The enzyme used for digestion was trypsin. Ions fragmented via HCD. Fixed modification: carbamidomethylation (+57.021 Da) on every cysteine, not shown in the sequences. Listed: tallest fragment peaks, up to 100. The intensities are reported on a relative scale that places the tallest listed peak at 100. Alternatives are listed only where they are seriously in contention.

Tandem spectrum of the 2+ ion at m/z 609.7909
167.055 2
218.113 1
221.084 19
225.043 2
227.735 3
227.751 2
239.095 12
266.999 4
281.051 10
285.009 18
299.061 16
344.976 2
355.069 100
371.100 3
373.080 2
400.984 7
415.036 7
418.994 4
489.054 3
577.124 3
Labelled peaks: 218.11 y2 +QA
Best candidate: HIGGPESEPPQA
Reliability: tentative, 45%
Neutral mass: 1217.567 Da